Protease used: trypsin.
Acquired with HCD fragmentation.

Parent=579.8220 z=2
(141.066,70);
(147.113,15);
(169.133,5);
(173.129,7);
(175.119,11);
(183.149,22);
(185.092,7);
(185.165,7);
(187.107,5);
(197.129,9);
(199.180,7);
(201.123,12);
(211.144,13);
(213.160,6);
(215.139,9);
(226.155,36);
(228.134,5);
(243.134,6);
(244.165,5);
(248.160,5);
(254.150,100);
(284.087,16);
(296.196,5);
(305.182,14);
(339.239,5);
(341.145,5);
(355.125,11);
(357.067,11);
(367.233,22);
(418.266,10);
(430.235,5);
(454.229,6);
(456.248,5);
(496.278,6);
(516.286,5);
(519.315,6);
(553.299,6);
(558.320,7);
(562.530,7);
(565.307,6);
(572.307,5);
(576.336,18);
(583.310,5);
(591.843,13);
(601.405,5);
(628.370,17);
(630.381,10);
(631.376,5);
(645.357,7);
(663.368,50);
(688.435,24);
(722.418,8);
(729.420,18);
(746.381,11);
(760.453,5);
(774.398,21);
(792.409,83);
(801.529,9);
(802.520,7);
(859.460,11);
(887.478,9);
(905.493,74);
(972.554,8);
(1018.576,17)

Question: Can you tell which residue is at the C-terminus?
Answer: Lysine, written K.

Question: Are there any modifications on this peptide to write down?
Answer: Yes, report carbamylation on the N-terminus.

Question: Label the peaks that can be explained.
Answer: 147.11 y(1), 248.16 y(2), 305.18 y(3), 418.27 y(4), 519.32 y(5), 576.34 y(6), 663.37 y(7), 792.41 y(8), 905.49 y(9), 1018.58 y(10), 141.07 b(1), 254.15 b(2), 367.23 b(3), 496.28 b(4), 583.31 b(5), 558.32 y(6)-18, 645.36 y(7)-18, 774.40 y(8)-18, 887.48 y(9)-18, 226.16 a(2), 339.24 a(3), 197.13 internal TL-18, 215.14 internal TL, 243.13 internal LE

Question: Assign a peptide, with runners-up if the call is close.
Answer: (carb)-PLLESGTLGTK (0.99)